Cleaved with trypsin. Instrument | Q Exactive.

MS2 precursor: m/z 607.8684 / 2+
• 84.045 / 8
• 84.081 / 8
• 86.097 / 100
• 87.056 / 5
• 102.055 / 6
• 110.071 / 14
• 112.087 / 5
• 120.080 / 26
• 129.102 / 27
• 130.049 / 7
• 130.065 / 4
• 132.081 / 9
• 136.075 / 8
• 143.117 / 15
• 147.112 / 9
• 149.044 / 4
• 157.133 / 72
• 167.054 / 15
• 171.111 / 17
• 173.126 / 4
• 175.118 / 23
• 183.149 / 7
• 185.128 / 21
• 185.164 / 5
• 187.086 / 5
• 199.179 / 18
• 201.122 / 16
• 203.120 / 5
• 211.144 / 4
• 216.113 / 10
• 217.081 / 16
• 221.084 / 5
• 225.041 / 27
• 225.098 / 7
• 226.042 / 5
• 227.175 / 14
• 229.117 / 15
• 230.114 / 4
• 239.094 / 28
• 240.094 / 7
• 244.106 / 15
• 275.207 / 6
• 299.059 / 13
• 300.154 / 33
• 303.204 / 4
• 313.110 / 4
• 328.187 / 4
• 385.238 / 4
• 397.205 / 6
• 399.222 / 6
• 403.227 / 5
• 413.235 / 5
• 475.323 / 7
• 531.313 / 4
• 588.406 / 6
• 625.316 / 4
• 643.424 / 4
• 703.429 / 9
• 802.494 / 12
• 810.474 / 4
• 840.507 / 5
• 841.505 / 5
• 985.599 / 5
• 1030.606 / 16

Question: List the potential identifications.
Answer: AIDIVDLSLKK
Assignment confidence: 0.99

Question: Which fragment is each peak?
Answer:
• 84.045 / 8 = none
• 84.081 / 8 = imm. K-NH3
• 86.097 / 100 = imm. L/I
• 87.056 / 5 = none
• 102.055 / 6 = none
• 110.071 / 14 = none
• 112.087 / 5 = none
• 120.080 / 26 = none
• 129.102 / 27 = y_1-H2O
• 130.049 / 7 = none
• 130.065 / 4 = none
• 132.081 / 9 = none
• 136.075 / 8 = none
• 143.117 / 15 = none
• 147.112 / 9 = y_1
• 149.044 / 4 = none
• 157.133 / 72 = a_2
• 167.054 / 15 = none
• 171.111 / 17 = none
• 173.126 / 4 = none
• 175.118 / 23 = none
• 183.149 / 7 = none
• 185.128 / 21 = b_2
• 185.164 / 5 = none
• 187.086 / 5 = none
• 199.179 / 18 = none
• 201.122 / 16 = none
• 203.120 / 5 = none
• 211.144 / 4 = none
• 216.113 / 10 = none
• 217.081 / 16 = none
• 221.084 / 5 = none
• 225.041 / 27 = none
• 225.098 / 7 = none
• 226.042 / 5 = none
• 227.175 / 14 = none
• 229.117 / 15 = none
• 230.114 / 4 = none
• 239.094 / 28 = none
• 240.094 / 7 = none
• 244.106 / 15 = none
• 275.207 / 6 = y_2
• 299.059 / 13 = none
• 300.154 / 33 = b_3
• 303.204 / 4 = none
• 313.110 / 4 = none
• 328.187 / 4 = internal DIV
• 385.238 / 4 = none
• 397.205 / 6 = none
• 399.222 / 6 = none
• 403.227 / 5 = none
• 413.235 / 5 = b_4
• 475.323 / 7 = y_4
• 531.313 / 4 = none
• 588.406 / 6 = y_5
• 625.316 / 4 = none
• 643.424 / 4 = none
• 703.429 / 9 = y_6
• 802.494 / 12 = y_7
• 810.474 / 4 = none
• 840.507 / 5 = none
• 841.505 / 5 = none
• 985.599 / 5 = none
• 1030.606 / 16 = y_9

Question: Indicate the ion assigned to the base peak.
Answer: Peak m/z 86.097 -> imm. L/I: the immonium ion of leucine or isoleucine.

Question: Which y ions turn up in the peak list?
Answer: y1, y2, y4, y5, y6, y7 and y9.

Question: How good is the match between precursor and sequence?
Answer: By calculation the m/z is 607.8714, which means an error of -4.9 ppm.